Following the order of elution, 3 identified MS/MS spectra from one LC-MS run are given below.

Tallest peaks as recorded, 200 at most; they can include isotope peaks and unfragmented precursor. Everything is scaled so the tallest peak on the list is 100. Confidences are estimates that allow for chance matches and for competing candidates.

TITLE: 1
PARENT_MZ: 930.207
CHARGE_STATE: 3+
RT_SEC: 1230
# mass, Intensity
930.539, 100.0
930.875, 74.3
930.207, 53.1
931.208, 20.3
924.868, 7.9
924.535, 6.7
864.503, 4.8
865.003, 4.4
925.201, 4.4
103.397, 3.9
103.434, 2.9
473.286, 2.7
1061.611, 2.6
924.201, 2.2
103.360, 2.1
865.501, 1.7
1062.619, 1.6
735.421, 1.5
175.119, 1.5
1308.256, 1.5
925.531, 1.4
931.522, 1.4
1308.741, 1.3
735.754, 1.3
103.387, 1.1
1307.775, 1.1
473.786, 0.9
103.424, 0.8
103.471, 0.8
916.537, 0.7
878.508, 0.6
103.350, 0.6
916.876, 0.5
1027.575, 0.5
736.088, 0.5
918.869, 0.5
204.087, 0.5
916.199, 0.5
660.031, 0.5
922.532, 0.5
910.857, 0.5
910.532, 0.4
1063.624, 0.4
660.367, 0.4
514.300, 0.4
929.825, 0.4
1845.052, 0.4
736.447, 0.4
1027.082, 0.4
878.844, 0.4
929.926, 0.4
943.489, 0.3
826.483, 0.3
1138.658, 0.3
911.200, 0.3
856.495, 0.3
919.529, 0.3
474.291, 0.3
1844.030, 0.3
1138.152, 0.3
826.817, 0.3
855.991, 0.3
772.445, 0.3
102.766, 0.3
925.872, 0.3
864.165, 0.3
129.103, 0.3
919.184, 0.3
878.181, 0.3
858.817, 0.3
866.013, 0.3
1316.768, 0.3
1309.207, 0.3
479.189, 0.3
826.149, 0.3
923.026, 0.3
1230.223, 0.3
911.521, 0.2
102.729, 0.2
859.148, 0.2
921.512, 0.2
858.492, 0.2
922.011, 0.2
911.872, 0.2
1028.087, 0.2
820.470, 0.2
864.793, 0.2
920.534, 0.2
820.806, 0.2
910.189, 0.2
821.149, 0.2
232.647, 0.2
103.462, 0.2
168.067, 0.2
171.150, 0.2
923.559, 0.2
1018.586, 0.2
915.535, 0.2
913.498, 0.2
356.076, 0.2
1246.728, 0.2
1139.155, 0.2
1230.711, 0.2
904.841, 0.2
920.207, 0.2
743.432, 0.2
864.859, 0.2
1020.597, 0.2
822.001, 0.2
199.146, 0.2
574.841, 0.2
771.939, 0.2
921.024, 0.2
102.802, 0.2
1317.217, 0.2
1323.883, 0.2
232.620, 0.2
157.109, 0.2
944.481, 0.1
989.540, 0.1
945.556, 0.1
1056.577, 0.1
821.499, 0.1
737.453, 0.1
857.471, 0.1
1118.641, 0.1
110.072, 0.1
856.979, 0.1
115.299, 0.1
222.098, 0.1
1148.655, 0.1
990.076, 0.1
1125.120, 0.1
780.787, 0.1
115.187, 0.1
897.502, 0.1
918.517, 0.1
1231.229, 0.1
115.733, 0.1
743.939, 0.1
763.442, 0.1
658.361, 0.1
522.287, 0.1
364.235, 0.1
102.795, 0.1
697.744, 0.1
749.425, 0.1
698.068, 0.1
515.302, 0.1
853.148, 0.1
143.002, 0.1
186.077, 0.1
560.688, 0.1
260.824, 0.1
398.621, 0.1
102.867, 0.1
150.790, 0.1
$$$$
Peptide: VVNPLGRPLDGKGPIKSDKFRPIER
Reliability: 0.90
Alternatives: none in contention
Precursor neutral mass: 2787.599 Da
Residues the ladder does not order: P4-R7, P8-D10, P14-K16, S17-D18, K19-R21, P22-E24
Fragment matches: y1 at 175.119; y4 at 514.300; y7 at 945.556; y7++ at 473.286; y12++ at 743.432; y13++ at 771.939; y15++ at 864.503; y18++ at 1027.082; y22+++ at 826.149; y23+++ at 864.165; b2 at 199.146; b7 at 736.447; b10 at 1061.611; b11 at 1118.641; b12 at 1246.728; b16++ at 821.499; b18 at 1844.030; b18++ at 922.532; b21++ at 1138.152; y1-H2O at 157.109; y8-NH3++ at 522.287; y13-NH3++ at 763.442; y16-NH3++ at 913.498; y18-NH3++ at 1018.586; y20-NH3++ at 1125.120; b17-H2O++ at 855.991; a2 at 171.150; p-H2O+++ at 924.201; p-NH3+++ at 924.535; p+++ at 930.207; y7++ M+1 at 473.786; y7++ M+2 at 474.291; y4 M+1 at 515.302; b7 M+1 at 737.453; y12++ M+1 at 743.939; y13++ M+1 at 772.445; b16++ M+1 at 822.001; y22+++ M+1 at 826.483; y22+++ M+2 at 826.817; b17-H2O++ M+1 at 856.495; y15++ M+1 at 865.003; y15++ M+2 at 865.501; b18++ M+1 at 923.026; p-NH3+++ M+1 at 924.868; p-NH3+++ M+2 at 925.201; p-NH3+++ M+3 at 925.531; p+++ M+1 at 930.539; p+++ M+2 at 930.875; p+++ M+3 at 931.208; y18++ M+1 at 1027.575; b10 M+1 at 1062.619; b10 M+2 at 1063.624; b21++ M+1 at 1138.658; b21++ M+2 at 1139.155

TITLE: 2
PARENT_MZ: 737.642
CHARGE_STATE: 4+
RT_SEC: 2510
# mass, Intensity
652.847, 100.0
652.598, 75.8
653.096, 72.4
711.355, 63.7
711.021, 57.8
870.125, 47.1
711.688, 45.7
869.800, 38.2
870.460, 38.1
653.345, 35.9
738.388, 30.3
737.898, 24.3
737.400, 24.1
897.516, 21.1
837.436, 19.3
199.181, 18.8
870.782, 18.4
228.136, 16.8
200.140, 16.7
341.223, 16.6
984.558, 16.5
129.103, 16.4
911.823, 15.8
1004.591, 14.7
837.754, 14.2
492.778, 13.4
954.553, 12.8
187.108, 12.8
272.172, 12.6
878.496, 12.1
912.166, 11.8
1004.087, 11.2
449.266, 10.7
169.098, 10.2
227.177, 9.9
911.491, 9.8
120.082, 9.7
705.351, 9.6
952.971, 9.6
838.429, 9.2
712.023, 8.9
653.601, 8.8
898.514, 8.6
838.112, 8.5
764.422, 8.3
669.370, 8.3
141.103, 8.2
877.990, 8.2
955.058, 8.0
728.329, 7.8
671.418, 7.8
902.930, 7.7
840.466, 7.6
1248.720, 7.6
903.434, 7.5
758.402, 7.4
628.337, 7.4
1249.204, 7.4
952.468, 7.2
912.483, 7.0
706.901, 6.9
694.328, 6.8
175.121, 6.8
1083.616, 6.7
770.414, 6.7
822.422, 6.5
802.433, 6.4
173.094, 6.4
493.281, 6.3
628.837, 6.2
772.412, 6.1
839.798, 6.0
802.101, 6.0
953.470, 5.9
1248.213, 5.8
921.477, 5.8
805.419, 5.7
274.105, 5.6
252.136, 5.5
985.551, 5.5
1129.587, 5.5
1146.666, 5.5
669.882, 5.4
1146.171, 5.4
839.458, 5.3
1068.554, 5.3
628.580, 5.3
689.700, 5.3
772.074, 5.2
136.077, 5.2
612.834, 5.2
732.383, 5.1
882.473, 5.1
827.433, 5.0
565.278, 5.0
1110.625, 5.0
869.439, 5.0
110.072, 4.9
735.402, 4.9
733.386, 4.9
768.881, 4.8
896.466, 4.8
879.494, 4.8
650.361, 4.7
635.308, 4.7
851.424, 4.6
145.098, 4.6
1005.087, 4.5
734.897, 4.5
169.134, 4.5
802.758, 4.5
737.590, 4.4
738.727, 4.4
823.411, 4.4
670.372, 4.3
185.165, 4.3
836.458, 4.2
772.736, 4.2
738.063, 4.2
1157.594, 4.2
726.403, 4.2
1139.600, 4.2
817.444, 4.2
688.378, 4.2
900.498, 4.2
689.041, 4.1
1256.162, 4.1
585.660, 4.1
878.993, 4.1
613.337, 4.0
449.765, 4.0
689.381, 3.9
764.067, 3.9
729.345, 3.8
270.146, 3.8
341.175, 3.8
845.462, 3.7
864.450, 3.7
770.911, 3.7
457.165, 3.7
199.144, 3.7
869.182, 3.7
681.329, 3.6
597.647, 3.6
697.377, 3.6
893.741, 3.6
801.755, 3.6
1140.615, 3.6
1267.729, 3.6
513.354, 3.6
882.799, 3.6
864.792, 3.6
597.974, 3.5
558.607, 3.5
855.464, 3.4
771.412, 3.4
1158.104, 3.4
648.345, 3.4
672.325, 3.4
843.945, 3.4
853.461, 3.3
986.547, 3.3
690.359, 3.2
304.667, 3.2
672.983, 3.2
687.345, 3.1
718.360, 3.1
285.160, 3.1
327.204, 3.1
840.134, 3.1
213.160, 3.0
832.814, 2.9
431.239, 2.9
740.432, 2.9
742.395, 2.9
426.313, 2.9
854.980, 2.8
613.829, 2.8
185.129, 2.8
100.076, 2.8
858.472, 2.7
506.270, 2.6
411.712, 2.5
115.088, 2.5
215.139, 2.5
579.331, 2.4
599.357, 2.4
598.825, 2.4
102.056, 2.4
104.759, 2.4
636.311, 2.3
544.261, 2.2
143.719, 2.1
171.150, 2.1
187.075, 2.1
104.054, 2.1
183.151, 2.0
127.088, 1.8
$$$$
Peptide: ATPAPPVGPALGQHGVNIMAFVKEFNER
Reliability: 0.99
Alternatives: none in contention
Precursor neutral mass: 2946.539 Da
Residues the ladder does not order: A1-T2, P6-V7, G8-Q13, G15-I18, F25-E27
Fragment matches: y1 at 175.121; y4 at 565.278; y5 at 694.328; y6 at 822.422; y6++ at 411.712; y7 at 921.477; y8 at 1068.554; y9 at 1139.600; y14++ at 827.433; y15+++ at 597.647; y21++ at 1157.594; y21+++ at 772.074; y23+++ at 837.436; y24+++ at 869.800; b2 at 173.094; b3 at 270.146; b18++ at 839.458; b3-H2O at 252.136; b9-H2O at 770.414; b11-H2O at 954.553; b19-NH3++ at 896.466; a2 at 145.098; E immonium at 102.056; M immonium at 104.054; H immonium at 110.072; F immonium at 120.082; b9-H2O M+1 at 771.412; y21+++ M+1 at 772.412; y21++ M+1 at 1158.104

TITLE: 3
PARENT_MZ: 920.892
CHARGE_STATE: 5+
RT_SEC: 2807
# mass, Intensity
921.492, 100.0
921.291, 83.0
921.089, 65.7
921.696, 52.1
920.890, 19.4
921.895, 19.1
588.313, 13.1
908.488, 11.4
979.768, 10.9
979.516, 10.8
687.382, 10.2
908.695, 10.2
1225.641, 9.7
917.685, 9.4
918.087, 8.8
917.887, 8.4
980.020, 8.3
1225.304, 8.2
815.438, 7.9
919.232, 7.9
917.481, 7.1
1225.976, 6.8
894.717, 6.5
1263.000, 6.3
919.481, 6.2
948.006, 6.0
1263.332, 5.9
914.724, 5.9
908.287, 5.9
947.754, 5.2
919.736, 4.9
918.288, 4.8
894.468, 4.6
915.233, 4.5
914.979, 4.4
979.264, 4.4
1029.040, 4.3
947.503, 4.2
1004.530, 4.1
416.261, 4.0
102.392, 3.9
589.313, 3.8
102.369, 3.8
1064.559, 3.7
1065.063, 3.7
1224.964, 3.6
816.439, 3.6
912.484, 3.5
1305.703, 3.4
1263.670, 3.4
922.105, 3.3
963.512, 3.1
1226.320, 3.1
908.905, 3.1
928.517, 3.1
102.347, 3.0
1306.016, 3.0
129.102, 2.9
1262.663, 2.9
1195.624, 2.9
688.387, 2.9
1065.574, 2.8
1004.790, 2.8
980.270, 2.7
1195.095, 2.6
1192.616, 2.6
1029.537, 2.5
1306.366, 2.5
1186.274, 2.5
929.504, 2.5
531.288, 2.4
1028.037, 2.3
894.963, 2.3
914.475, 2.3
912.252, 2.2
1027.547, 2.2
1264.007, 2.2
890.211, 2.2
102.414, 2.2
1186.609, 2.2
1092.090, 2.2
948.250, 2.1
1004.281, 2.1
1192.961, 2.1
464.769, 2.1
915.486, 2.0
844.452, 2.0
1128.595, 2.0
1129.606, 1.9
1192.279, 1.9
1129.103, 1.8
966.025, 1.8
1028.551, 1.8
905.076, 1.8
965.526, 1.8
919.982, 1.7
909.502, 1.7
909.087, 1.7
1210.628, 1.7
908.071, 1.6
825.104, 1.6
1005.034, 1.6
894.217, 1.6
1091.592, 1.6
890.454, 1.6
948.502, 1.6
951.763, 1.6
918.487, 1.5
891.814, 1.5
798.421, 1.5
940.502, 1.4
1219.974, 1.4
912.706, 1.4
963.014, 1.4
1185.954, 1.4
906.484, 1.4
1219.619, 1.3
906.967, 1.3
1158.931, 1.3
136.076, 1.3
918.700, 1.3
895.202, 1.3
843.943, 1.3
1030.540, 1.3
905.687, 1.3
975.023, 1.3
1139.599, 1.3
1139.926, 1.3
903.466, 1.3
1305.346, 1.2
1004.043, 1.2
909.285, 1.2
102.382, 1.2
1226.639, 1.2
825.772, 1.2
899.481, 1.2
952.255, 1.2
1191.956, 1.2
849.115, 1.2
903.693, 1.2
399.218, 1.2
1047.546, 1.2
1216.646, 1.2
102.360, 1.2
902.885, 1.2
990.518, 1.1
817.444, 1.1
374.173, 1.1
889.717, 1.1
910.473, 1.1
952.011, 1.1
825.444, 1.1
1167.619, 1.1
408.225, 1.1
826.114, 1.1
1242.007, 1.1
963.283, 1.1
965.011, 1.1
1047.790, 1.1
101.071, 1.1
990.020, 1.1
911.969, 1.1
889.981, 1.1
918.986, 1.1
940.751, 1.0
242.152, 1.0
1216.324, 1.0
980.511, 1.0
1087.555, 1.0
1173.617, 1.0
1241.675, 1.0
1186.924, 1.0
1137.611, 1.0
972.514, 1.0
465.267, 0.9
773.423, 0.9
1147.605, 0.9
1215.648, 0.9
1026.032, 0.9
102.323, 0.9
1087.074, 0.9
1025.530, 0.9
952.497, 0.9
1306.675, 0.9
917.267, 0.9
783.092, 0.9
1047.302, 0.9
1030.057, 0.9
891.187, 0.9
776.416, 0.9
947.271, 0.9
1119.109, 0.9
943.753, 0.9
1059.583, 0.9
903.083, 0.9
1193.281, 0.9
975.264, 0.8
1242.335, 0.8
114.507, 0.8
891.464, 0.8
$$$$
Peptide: M(ox)NLRPEEISSIIRQQIEKYQAQIEMRDVGTVIQVGDGIAR
Reliability: 0.90
Alternatives: none in contention
Precursor neutral mass: 4599.424 Da
Residues the ladder does not order: M1-Q15, M25-T30, G37-R40
Fragment matches: y4 at 416.261; y5 at 531.288; y6 at 588.313; y7 at 687.382; y8 at 815.438; y8++ at 408.225; y9 at 928.517; y9++ at 464.769; y16++ at 843.943; y17++ at 908.488; y18++ at 965.011; y19++ at 1029.040; y20++ at 1064.559; y21++ at 1128.595; b15++ at 906.484; b16++ at 963.014; b17++ at 1027.547; b18++ at 1091.592; b20+++ at 825.104; b30+++ at 1191.956; b31+++ at 1224.964; b32+++ at 1262.663; b33+++ at 1305.346; y8-NH3 at 798.421; y8-H2O++ at 399.218; y17-H2O++ at 899.481; p-NH3^5 at 917.481; p^5 at 920.890; int. GIA at 242.152; int. IEM at 374.173; Q immonium at 101.071; Y immonium at 136.076; y9++ M+1 at 465.267; y6 M+1 at 589.313; y7 M+1 at 688.387; y8 M+1 at 816.439; y8 M+2 at 817.444; b20+++ M+1 at 825.444; b20+++ M+2 at 825.772; p-NH3^5 M+1 at 917.685; p-NH3^5 M+2 at 917.887; p-NH3^5 M+3 at 918.087; p^5 M+1 at 921.089; p^5 M+2 at 921.291; p^5 M+3 at 921.492; b16++ M+1 at 963.512; y19++ M+1 at 1029.537; y20++ M+1 at 1065.063; y20++ M+2 at 1065.574; b18++ M+1 at 1092.090; y21++ M+1 at 1129.103; y21++ M+2 at 1129.606; b31+++ M+1 at 1225.304; b31+++ M+2 at 1225.641; b31+++ M+3 at 1225.976; b32+++ M+1 at 1263.000; b32+++ M+2 at 1263.332; b32+++ M+3 at 1263.670

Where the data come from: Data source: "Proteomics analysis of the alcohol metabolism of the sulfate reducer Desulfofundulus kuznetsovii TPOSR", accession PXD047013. The material is from Desulfofundulus sp. TPOSR. Proteolysis was carried out with trypsin. Acquired on Orbitrap Exploris 480 with HCD.